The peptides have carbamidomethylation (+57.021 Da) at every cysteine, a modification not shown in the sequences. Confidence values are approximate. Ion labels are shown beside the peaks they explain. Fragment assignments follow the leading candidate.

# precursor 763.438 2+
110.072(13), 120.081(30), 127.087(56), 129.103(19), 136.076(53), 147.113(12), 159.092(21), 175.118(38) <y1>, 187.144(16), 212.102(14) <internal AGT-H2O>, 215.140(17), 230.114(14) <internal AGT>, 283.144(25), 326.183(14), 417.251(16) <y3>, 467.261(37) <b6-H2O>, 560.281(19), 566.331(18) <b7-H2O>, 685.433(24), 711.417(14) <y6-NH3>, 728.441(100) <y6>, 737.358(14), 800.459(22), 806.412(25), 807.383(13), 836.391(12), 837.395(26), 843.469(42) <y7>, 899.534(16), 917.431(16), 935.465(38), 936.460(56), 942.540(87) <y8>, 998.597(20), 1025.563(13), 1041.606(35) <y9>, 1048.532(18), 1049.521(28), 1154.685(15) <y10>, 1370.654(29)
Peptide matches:
#1 AAAGTLVVDPLTAK(carb)R (confidence 90%)
Chemical formula: C66H116N20O21; Explained intensity: 39%; Protein match: Arginine N-succinyltransferase subunit beta (aruG, P80358); Protein positions: 306-320; Neutral mass: 1524.861 Da; Order not shown by the fragments: A1-T5, P10-T12, A13-K14

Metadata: Origin (species): Pseudomonas aeruginosa BWHPSA046. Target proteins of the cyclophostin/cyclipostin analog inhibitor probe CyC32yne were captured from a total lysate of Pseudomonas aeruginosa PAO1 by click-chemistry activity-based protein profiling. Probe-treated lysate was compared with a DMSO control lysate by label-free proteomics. Conditions of this sample: strain: PAO1; material: total cell lysate; extract: streptavidin enrichment of desthiobiotin-clicked proteins. Digested with trypsin. Instrument of acquisition: Q Exactive Plus. These are deconvoluted peaks, so an ion of higher charge, the precursor included, can appear at its 1+ m/z.